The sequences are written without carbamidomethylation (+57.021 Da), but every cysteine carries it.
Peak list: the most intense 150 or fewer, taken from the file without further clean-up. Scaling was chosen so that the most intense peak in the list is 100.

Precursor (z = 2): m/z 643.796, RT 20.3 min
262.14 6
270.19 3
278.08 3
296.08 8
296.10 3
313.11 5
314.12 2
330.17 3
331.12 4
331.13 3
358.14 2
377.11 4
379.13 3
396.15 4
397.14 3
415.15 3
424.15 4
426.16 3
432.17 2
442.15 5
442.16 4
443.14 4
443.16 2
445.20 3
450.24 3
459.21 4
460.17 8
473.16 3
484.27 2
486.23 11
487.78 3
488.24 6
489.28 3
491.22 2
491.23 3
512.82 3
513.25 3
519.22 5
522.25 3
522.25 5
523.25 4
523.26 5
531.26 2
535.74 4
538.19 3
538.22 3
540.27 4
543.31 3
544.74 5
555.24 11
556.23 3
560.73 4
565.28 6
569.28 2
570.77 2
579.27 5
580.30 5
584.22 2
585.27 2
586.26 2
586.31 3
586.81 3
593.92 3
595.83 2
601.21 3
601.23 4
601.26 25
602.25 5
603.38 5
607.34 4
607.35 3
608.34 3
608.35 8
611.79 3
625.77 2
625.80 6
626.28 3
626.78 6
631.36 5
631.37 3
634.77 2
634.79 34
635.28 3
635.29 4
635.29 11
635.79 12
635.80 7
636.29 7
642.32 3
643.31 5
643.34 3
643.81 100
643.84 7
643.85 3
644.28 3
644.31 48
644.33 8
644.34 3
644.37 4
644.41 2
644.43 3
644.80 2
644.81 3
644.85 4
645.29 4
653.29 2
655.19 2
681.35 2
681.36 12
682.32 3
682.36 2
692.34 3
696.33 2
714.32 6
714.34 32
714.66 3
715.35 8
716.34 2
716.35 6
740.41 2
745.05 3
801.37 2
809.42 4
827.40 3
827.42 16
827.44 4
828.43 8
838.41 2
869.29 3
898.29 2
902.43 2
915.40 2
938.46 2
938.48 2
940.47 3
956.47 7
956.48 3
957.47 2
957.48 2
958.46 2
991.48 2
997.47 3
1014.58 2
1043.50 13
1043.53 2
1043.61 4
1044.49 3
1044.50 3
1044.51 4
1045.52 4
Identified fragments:
y(2) +DK 262.14
y(4) +SH 486.23
y(5) +D 601.26
y(6) +L 714.34
y(7) +L 827.42
y(8) +E 956.47
y(9) +S 1043.50
y(9)^2+ 522.25
y(10)^2+ +N 579.27
b(3) +ENS 331.13
b(4) +E 460.17
b(7) +LLD 801.37
y(6)-H2O 696.33
y(7)-H2O 809.42
y(8)-H2O 938.48
y(9)-H2O^2+ 513.25
y(10)-NH3^2+ 570.77
b(3)-H2O 313.11
b(4)-H2O 442.16
b(4)-NH3 443.14
b(5)-H2O 555.24
b(5)-NH3 556.23
a(4) 432.17
prec-H2O^2+ 634.79
prec-NH3^2+ 635.28
int. SEL 330.17
int. NSE 331.12
b(3)-H2O iso1 314.12
b(4)-H2O iso1 443.16
prec-H2O^2+ iso1 635.29
prec-H2O^2+ iso1 635.29
prec-H2O^2+ iso2 635.80
y(7) iso1 828.43
y(8) iso1 957.47
ID: ENSELLDSHDK (near certain, 99%)
Chemical formula: C52H83N15O23
Calculated monoisotopic mass: 1285.5786 Da
Explained intensity: 31%
Backbone bonds with an ion: 8 of 10
Source protein: BAR domain-containing protein (NEF87_003839, A0ABY6HYC5)
Residues the ladder does not order: S8-H9, D10-K11

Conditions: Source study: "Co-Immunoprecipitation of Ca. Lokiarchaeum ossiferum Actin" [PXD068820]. The origin of the sample is Candidatus Lokiarchaeum ossiferum. Protease: trypsin. Data acquired on timsTOF HT.